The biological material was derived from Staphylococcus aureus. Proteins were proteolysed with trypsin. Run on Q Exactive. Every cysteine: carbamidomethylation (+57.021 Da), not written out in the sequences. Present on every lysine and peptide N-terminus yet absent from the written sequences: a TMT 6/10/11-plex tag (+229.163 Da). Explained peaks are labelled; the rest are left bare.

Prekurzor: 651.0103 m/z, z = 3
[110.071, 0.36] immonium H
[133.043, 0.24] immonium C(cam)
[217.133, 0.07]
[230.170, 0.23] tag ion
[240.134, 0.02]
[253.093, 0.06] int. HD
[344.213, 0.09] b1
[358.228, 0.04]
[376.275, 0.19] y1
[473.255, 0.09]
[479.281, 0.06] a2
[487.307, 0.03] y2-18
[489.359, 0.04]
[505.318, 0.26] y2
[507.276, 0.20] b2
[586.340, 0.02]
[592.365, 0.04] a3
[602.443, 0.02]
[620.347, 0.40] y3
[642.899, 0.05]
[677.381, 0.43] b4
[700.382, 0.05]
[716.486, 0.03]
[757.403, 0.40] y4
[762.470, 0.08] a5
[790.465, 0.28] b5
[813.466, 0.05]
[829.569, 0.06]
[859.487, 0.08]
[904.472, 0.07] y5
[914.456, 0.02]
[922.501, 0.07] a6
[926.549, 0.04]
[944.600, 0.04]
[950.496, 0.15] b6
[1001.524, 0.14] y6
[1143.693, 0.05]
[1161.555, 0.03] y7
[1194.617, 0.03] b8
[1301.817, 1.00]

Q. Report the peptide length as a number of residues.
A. It contains 12 residues.

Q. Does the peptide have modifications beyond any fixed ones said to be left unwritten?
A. None to report.

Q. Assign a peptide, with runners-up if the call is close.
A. NYIGLCPFHDEK, probability 0.99

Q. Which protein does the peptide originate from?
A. DNA primase (dnaG, O05338), residues 33 to 44 (not unique: other genes encoding it, 3).

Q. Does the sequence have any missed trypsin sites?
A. There are none.